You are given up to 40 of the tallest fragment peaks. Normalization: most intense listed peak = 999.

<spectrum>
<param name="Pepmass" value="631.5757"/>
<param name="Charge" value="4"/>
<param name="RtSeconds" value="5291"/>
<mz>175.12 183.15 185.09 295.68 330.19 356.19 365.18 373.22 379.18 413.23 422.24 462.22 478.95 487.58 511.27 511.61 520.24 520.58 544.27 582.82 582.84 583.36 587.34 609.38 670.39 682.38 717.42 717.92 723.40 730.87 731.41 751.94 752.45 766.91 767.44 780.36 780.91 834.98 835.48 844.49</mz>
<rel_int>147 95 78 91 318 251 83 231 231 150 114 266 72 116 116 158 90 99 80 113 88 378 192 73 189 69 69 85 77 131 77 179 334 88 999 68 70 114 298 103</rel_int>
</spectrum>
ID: [TMTpro]-ERS[Phospho]PS[Phospho]PLRGNVVPSPLPTR
How sure: confident
Molecular formula: C97[13C]7H178N30[15N]2O36P2; Monoisotopic mass: 2522.2732 Da; Mass error: +0.2 ppm; Intensity explained: 58%; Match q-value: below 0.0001; Species: Homo sapiens
Peak identities:
175.12,y1
185.09,internal PS
295.68,b2++
330.19,b3-H3PO4++
356.19,y3-NH3
373.22,y3
379.18,b3++
462.22,b5-H3PO4++
520.24,b10+++
520.58,b10+++ isotope
583.36,y5
670.39,y6
730.87,b10-H3PO4++
751.94,y14++
767.44,y7
834.98,y16-H3PO4++

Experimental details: Origin (species): Homo sapiens. Sample conditions: material: cortical organoids. Peptides were generated by digestion with trypsin. The instrument in this experiment was Orbitrap Fusion Lumos; ions were fragmented by HCD.